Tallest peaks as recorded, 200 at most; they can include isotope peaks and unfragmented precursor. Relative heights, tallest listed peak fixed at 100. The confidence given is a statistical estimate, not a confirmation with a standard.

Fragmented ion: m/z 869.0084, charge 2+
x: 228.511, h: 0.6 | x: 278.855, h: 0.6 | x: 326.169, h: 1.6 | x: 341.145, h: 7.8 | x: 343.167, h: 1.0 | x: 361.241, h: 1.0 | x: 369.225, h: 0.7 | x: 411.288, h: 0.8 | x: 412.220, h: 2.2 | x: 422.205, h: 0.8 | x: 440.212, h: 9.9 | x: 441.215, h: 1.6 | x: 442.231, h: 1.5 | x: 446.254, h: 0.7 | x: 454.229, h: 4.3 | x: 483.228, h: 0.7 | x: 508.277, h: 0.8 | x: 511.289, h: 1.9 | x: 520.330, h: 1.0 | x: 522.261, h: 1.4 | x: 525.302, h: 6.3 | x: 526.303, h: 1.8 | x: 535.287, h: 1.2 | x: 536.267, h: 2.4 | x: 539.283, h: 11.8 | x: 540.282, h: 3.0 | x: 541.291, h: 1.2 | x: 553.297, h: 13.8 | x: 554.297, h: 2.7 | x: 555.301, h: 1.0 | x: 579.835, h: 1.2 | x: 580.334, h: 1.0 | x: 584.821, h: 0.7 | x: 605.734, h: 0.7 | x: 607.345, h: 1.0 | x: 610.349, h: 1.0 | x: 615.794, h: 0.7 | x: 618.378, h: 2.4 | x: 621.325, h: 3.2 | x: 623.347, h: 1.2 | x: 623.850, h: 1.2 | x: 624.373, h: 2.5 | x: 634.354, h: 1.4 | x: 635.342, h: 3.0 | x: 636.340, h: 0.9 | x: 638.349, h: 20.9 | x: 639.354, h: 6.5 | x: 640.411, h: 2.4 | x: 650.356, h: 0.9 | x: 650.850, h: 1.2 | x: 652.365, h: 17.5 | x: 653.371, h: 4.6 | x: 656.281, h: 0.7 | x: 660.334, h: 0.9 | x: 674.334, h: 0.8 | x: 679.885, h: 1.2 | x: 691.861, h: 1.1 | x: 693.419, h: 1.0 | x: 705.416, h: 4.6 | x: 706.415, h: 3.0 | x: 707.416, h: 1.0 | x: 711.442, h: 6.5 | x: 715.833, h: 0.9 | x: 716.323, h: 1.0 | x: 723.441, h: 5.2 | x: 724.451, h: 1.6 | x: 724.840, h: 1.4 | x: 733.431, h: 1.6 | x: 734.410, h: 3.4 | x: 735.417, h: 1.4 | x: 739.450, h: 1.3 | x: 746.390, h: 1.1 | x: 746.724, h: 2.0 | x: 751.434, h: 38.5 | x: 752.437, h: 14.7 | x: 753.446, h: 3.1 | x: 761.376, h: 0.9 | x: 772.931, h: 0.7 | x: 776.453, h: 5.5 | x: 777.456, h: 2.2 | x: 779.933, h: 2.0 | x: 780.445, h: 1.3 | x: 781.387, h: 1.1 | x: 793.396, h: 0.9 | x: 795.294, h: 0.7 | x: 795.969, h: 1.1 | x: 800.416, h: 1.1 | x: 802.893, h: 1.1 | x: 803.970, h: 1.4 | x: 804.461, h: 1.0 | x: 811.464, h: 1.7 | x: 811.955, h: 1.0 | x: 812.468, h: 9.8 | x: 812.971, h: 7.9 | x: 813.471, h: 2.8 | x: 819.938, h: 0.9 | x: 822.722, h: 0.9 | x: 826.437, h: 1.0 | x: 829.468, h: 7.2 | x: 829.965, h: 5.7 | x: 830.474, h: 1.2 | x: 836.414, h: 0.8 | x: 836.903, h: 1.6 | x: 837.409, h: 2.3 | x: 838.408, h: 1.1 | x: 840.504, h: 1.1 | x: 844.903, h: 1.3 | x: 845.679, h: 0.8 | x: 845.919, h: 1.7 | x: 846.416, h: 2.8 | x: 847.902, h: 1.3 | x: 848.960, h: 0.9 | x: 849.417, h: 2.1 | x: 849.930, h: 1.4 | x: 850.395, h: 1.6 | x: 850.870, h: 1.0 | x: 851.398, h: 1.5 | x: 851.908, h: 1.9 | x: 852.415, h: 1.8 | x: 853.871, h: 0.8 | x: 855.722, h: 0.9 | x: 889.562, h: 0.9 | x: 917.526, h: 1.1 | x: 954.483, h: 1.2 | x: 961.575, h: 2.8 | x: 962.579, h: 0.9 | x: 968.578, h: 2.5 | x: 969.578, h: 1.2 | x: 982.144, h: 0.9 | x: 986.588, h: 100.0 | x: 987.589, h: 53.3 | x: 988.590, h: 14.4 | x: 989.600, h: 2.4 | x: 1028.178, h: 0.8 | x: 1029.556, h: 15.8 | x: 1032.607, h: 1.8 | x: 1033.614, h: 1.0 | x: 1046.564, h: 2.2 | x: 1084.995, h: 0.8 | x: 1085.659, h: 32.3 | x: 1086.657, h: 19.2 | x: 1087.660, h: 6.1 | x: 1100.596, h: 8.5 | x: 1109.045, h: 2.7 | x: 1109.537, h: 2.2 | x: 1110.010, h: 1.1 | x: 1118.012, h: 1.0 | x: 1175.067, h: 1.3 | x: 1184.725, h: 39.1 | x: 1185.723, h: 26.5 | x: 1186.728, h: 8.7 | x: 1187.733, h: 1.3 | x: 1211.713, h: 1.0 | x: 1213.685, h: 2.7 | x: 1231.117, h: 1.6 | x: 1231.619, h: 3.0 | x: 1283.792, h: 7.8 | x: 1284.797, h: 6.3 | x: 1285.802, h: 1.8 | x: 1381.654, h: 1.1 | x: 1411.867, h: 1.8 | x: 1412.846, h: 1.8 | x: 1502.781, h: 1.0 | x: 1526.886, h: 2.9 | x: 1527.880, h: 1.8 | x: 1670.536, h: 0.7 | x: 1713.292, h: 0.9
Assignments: y3 at 361.241; y6 at 618.378; y7 at 705.416; y8 at 776.453; y10 at 986.588; y11 at 1085.659; y12 at 1184.725; y13 at 1283.792; y14 at 1411.867; y15 at 1526.886; y16 2+ at 812.468; b3 at 326.169; b4 at 454.229; b5 at 553.297; b6 at 652.365; b7 at 751.434; b9 at 961.575; b10 at 1032.607; y10-H2O at 968.578; b5-H2O at 535.287; b5-NH3 at 536.267; b6-H2O at 634.354; b6-NH3 at 635.342; b7-H2O at 733.431; b7-NH3 at 734.410; a5 at 525.302; a6 at 624.373; a7 at 723.441; internal-PDQ at 341.145; internal-PDQV at 440.212; internal-DQVV at 442.231; internal-PDQVV at 539.283; internal-PDQVVV at 638.349; internal-PDQV isotope at 441.215; a5 isotope at 526.303; internal-PDQVV isotope at 540.282; internal-PDQVV 2nd isotope at 541.291; b5 isotope at 554.297; b5 2nd isotope at 555.301; b6-NH3 isotope at 636.340; internal-PDQVVV isotope at 639.354; b6 isotope at 653.371; y7 isotope at 706.415; y7 2nd isotope at 707.416; a7 isotope at 724.451; b7-NH3 isotope at 735.417; b7 isotope at 752.437; b7 2nd isotope at 753.446; y8 isotope at 777.456; y16 2+ isotope at 812.971; y16 2+ 2nd isotope at 813.471; b9 isotope at 962.579; y10-H2O isotope at 969.578; y10 isotope at 987.589; y10 2nd isotope at 988.590; y10 3rd isotope at 989.600; b10 isotope at 1033.614; y11 isotope at 1086.657; y11 2nd isotope at 1087.660; y12 isotope at 1185.723; y12 2nd isotope at 1186.728; y12 3rd isotope at 1187.733; y13 isotope at 1284.797; y13 2nd isotope at 1285.802; y15 isotope at 1527.880
Interpretation: IPDQVVVPIASGSLLTK
How sure: very strong
Could also be: nothing close
Modified residues: none
Molecular formula: C79H137N19O24
Calculated mass: 1736.0084 Da
Matched intensity: 78%
Bonds covered: 11 of 16
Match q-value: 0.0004
Residues the ladder does not order: P8-I9, G12-L14, L15-K17

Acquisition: Protease for the digest: trypsin. Mass spectrometer LTQ Orbitrap Velos, fragmentation CID.